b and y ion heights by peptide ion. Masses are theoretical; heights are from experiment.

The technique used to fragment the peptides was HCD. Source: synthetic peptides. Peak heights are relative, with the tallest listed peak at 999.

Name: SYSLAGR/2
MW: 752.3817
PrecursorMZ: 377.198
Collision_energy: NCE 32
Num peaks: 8
175.119 120 y1
232.140 50 y2
251.103 110 b2
303.178 210 y3
338.135 20 b3
416.262 160 y4
503.294 999 y5
666.357 20 y6

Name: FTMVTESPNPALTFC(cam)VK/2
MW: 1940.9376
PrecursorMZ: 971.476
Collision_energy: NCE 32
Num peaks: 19
147.113 40 y1
246.181 30 y2
249.123 230 b2
380.164 240 b3
406.212 150 y3
479.232 130 b4
553.280 250 y4
573.802 30 y10++
654.328 420 y5
709.323 30 b6
767.412 160 y6
796.355 20 b7
935.502 529 y8
1049.545 80 y9
1146.598 999 y10
1233.630 549 y11
1362.672 190 y12
1463.720 350 y13
1562.788 60 y14

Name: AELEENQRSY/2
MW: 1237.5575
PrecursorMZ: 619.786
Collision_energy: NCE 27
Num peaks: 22
182.081 90 y1
201.087 849 b2
269.113 100 y2
314.171 230 b3
398.683 20 y6++
425.214 180 y3
443.214 90 b4
463.204 20 y7++
485.733 20 b8++
519.746 310 y8++
529.249 20 b9++
553.273 150 y4
572.256 30 b5
584.267 30 y9++
667.316 440 y5
686.299 20 b6
796.358 909 y6
814.358 20 b7
925.401 999 y7
970.459 80 b8
1038.485 689 y8
1167.528 20 y9

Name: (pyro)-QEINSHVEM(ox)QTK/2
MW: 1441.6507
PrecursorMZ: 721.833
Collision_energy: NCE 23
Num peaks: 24
147.113 310 y1
248.160 380 y2
354.166 170 b3
376.219 150 y3
444.716 230 y7++
468.209 120 b4
488.232 410 y8++
523.254 430 y4
534.227 60 b9++
545.253 709 y9++
555.241 220 b5
601.795 579 y10++
648.780 240 b11++
652.297 999 y5
692.300 719 b6
751.365 789 y6
791.368 629 b7
888.424 589 y7
920.411 460 b8
975.456 330 y8
1067.446 240 b9
1089.499 120 y9
1195.505 200 b10
1296.552 260 b11

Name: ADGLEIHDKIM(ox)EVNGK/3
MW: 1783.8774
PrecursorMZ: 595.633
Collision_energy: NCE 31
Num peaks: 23
147.113 280 y1
187.071 470 b2
204.134 240 y2
244.093 569 b3
318.177 270 y3
357.177 80 b4
417.246 80 y4
486.219 140 b5
525.268 200 y9++
546.288 150 y5
593.798 999 y10++
650.340 629 y11++
693.324 320 y6
714.861 619 y12++
736.362 160 b7
771.403 70 y13++
799.914 619 y14++
806.408 170 y7
851.389 50 b8
857.427 410 y15++
934.503 80 y8
1049.530 160 y9
1186.589 50 y10

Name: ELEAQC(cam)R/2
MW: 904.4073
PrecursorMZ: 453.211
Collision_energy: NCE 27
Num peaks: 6
175.119 290 y1
243.134 180 b2
335.150 460 y2
463.208 490 y3
534.245 999 y4
663.288 879 y5

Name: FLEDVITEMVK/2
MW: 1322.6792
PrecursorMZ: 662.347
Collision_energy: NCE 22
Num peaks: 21
147.113 90 y1
246.181 40 y2
261.160 729 b2
377.222 50 y3
390.202 180 b3
505.229 130 b4
506.264 80 y4
532.271 50 y9++
588.813 70 y10++
604.298 220 b5
607.312 260 y5
717.382 80 b6
720.396 480 y6
818.429 30 b7
819.464 150 y7
934.491 360 y8
947.472 20 b8
1063.534 999 y9
1078.513 20 b9
1176.618 60 y10
1177.581 60 b10